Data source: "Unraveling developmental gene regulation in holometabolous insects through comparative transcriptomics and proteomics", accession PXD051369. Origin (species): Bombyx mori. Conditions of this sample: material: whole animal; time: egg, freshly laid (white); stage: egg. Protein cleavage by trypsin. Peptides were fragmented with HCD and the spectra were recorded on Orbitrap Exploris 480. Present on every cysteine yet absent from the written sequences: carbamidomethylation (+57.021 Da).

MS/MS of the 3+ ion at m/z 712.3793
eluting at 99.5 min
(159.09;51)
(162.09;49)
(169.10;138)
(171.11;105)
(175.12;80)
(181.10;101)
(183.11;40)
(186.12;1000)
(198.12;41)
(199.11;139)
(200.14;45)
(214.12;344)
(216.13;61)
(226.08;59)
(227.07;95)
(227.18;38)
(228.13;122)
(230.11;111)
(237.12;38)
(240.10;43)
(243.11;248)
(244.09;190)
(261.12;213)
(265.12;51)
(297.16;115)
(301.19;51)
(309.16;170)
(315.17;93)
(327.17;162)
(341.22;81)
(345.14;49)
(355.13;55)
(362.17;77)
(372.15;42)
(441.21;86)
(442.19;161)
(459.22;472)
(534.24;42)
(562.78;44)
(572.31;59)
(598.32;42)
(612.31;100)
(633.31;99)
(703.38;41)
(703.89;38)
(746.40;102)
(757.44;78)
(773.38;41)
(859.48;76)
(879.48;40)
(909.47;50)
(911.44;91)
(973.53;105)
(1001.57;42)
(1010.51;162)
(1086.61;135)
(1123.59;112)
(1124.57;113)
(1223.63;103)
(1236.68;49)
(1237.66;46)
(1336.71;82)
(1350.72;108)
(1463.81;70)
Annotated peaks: y2 +QN at 261.12, y3 +T at 362.17, y4 +P at 459.22, y5 +L at 572.31, b2 +NV at 214.12, b3 +T at 315.17, b9 at 1010.51, b10^2 +N at 562.78, b11 +V at 1223.63, b11^2 at 612.31, b12 +L at 1336.71, y2-H2O at 243.11, y2-NH3 at 244.09, y3-NH3 at 345.14, y4-H2O at 441.21, y4-NH3 at 442.19, b3-H2O at 297.16, a2 at 186.12, int PT-CO at 171.11, int PT-H2O at 181.10, int PT at 199.11, int LN-CO at 200.14, int LL at 227.18, int LN at 228.13, int TQ at 230.11, int TY-CO at 237.12, int TY at 265.12, int PTQ-H2O at 309.16, int PTQ at 327.17, int LLN at 341.22, int PHGQNV at 633.31
Putative peptide: NVTYLPHGQNVLLNLPTQN (confident)
Calculated monoisotopic mass: 2134.1171 Da
Backbone bonds with an ion: 10 of 18
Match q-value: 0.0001
From protein: Prohibitin (692987, Q2F5J2)
Taxon: Bombyx mori
Precursor neutral mass: 2134.116 Da
Stretches of unproven order: N1-V2, Y4-Q9, L13-N14, Q18-N19